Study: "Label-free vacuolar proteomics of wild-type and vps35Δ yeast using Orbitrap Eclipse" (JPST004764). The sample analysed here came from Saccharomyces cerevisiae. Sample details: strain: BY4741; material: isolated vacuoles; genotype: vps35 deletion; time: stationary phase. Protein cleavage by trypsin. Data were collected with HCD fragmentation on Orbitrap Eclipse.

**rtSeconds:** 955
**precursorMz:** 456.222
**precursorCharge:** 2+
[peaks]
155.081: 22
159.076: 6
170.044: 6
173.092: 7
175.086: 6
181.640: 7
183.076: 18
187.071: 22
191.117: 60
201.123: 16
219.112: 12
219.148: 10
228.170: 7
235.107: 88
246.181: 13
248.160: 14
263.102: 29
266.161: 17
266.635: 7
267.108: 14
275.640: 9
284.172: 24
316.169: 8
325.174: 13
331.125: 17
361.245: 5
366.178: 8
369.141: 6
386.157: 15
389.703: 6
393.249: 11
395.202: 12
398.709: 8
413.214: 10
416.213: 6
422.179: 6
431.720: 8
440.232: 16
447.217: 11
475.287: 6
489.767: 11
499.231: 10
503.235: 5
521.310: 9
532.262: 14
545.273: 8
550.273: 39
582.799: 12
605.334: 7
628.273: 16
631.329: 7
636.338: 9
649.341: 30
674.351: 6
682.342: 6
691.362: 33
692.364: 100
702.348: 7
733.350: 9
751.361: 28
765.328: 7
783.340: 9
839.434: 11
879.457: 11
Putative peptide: DFVHEHK
Estimated confidence: confident
PTMs: none
Molecular formula: C41H58N12O12
Calculated mass: 910.4297 Da
Matched intensity: 38%
Bond coverage: 6 of 6
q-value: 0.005
Cleavage: one end was not made by the enzyme
Annotated peaks:
* 235.107 = a2
* 263.102 = b2
* 266.161 = y2-H2O
* 266.635 = y4-H2O++
* 275.640 = y4++
* 284.172 = y2
* 316.169 = y5-H2O++
* 325.174 = y5++
* 366.178 = internal VHE
* 389.703 = y6-H2O++
* 395.202 = y3-H2O
* 398.709 = y6++
* 413.214 = y3
* 447.217 = prec-H2O++
* 499.231 = b4
* 503.235 = internal VHEH
* 532.262 = y4-H2O
* 550.273 = y4
* 628.273 = b5
* 631.329 = y5-H2O
* 649.341 = y5
* 765.328 = b6